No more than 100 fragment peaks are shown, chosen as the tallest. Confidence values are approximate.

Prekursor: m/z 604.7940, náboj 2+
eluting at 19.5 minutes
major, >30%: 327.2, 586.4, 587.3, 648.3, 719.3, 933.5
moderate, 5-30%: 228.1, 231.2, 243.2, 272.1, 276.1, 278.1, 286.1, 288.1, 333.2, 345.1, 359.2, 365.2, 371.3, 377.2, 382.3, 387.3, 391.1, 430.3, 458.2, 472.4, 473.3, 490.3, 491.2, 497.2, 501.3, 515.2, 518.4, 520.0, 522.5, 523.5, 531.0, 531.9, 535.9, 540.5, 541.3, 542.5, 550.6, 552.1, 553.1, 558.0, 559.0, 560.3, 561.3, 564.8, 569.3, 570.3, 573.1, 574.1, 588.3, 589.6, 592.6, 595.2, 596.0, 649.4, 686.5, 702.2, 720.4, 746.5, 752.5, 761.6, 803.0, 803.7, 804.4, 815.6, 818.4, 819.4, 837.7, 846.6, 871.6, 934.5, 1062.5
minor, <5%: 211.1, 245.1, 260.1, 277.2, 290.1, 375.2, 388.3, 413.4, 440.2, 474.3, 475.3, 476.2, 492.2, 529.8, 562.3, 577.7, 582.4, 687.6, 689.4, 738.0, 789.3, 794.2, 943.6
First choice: FKDVAGADEEK (confident, 99%)
PTMs: none
Chemical formula: C52H81N13O20
Calculated monoisotopic mass: 1207.5721 Da
Mass error: +1.1 ppm
Share of listed intensity explained: 29%
Bond coverage: 7 of 10
Taxon: Bacillus subtilis
Residues whose order the peaks leave open: F1-K2, G6-A7
Peaks accounted for:
648.3 → y6
719.3 → y7
818.4 → y8
933.5 → y9
391.1 → b3
490.3 → b4
689.4 → b7
804.4 → b8
1062.5 → b10
473.3 → b4-NH3
276.1 → y2 or b2
596.0 → precursor-H2O 2+
474.3 → b4-NH3 isotope
649.4 → y6 isotope
720.4 → y7 isotope
819.4 → y8 isotope
934.5 → y9 isotope

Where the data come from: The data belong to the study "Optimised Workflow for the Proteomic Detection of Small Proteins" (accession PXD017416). Species of origin: Bacillus subtilis subsp. subtilis str. 168. Conditions of this sample: strain: 168 trp+; material: cells; extract: trypsin digest; method: LTQ Orbitrap Elite, CID. Proteins were digested with trypsin. MS2 fragmentation method: CID. MS2 resolution: low (0.5 m/z tolerance).